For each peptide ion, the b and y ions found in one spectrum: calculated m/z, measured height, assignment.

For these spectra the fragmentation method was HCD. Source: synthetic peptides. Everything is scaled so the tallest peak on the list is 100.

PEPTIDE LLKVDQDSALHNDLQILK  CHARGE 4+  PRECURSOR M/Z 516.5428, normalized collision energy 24
147.113	10 [y1]
227.175	13 [b2]
260.197	2 [y2]
285.186	5 [b5^2+]
349.216	4 [b6^2+]
373.281	2 [y3]
406.729	10 [b7^2+]
407.559	1 [b11^3+]
417.907	1 [y11^3+]
450.245	2 [b8^2+]
454.339	2 [b4]
490.780	7 [y8^2+]
498.935	2 [y13^3+]
501.340	2 [y4]
547.322	7 [y9^2+]
569.366	4 [b5]
582.840	12 [y10^2+]
612.999	84 [y16^3+]
614.424	2 [y5]
626.356	32 [y11^2+]
650.693	100 [y17^3+]
683.870	28 [y12^2+]
725.370	4 [b13^2+]
729.451	2 [y6]
747.899	2 [y13^2+]
781.912	4 [b14^2+]
805.413	6 [y14^2+]
812.451	2 [b7]
843.493	7 [y7]
845.942	4 [b15^2+]
854.947	13 [y15^2+]
902.484	2 [b16^2+]
980.552	2 [y8]

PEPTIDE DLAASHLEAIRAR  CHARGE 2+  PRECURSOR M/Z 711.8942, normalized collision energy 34
175.119	94 [y1]
229.118	37 [b2]
246.156	20 [y2]
298.145	10 [b6^2+]
300.155	28 [b3]
358.214	4 [y6^2+]
402.257	4 [y3]
483.286	14 [y8^2+]
526.802	15 [y9^2+]
562.320	20 [y10^2+]
586.378	11 [y5]
589.320	15 [b11^2+]
595.283	12 [b6]
597.839	18 [y11^2+]
654.381	100 [y12^2+]
708.367	7 [b7]
715.421	14 [y6]
828.505	13 [y7]
837.410	9 [b8]
908.447	11 [b9]
1052.596	7 [y9]
1177.632	6 [b11]

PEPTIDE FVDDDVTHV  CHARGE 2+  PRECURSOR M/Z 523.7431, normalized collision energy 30
118.086	14 [y1]
247.144	26 [b2]
255.145	28 [y2]
356.193	13 [y3]
362.171	5 [b3]
455.261	4 [y4]
570.288	7 [y5]
685.315	8 [y6]
800.342	100 [y7]
899.411	15 [y8]

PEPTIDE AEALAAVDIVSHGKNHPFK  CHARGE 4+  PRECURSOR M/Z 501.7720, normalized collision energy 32
147.113	19 [y1]
201.087	62 [b2]
272.124	41 [b3]
294.181	6 [y2]
385.208	8 [b4]
391.234	35 [y3]
456.245	11 [b5]
482.759	11 [y8^2+]
526.275	28 [y9^2+]
527.282	16 [b6]
575.809	34 [y10^2+]
632.352	33 [y11^2+]
642.336	11 [y5]
689.865	100 [y12^2+]
739.399	52 [y13^2+]
770.431	4 [y6]
774.918	53 [y14^2+]
810.436	84 [y15^2+]
827.452	21 [y7]
964.511	12 [y8]
1051.543	20 [y9]
1150.612	7 [y10]

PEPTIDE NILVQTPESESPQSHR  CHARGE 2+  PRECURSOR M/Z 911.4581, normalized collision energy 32
175.119	7 [y1]
228.134	70 [b2]
312.178	3 [y2]
341.218	84 [b3]
399.210	5 [y3]
440.287	17 [b4]
568.345	2 [b5]
577.265	12 [y10^2+]
624.321	13 [y5]
627.789	5 [y11^2+]
669.393	5 [b6]
711.353	17 [y6]
741.353	2 [y13^2+]
797.895	3 [y14^2+]
840.396	4 [y7]
927.428	10 [y8]
1056.470	4 [y9]
1153.523	100 [y10]
1254.571	31 [y11]
1382.630	35 [y12]
1481.698	16 [y13]
1594.782	6 [y14]

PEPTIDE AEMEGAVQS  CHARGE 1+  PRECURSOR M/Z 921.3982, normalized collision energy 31
201.087	52 [b2]
234.108	28 [y2]
332.127	30 [b3]
333.177	20 [y3]
518.192	30 [b5]
589.229	100 [b6]
688.297	37 [b7]

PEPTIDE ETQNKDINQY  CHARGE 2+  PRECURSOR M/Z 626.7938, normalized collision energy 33
182.081	100 [y1]
231.098	33 [b2]
310.140	53 [y2]
359.156	7 [b3]
424.183	23 [y3]
472.228	23 [b8^2+]
473.199	12 [b4]
536.257	14 [b9^2+]
601.294	16 [b5]
716.321	77 [b6]
780.389	28 [y6]
829.405	88 [b7]
894.432	47 [y7]
943.448	86 [b8]
1022.490	16 [y8]
1071.506	14 [b9]

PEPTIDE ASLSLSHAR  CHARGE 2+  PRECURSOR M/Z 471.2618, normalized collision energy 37
159.076	13 [b2]
175.119	17 [y1]
235.627	5 [y4^2+]
246.156	8 [y2]
272.160	2 [b3]
292.169	5 [y5^2+]
335.685	10 [y6^2+]
359.193	3 [b4]
383.215	14 [y3]
392.227	3 [y7^2+]
435.743	2 [y8^2+]
470.247	53 [y4]
583.331	34 [y5]
670.363	100 [y6]
783.447	20 [y7]
870.479	5 [y8]

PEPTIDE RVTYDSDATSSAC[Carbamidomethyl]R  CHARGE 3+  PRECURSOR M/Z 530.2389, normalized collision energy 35
175.119	12 [y1]
256.177	5 [b2]
318.161	3 [b5^2+]
335.150	8 [y2]
341.153	2 [y6^2+]
357.224	16 [b3]
406.187	21 [y3]
419.190	1 [b7^2+]
493.219	50 [y4]
505.233	6 [b9^2+]
520.288	21 [b4]
580.251	78 [y5]
635.315	49 [b5]
681.298	42 [y6]
722.347	15 [b6]
752.336	11 [y7]
837.374	100 [b7]
867.362	3 [y8]
908.411	25 [b8]
1009.458	2 [b9]

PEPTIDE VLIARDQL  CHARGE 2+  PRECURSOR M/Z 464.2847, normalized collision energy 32
132.102	2 [y1]
213.160	24 [b2]
531.289	4 [y4]
602.326	44 [y5]
715.410	100 [y6]
828.494	21 [y7]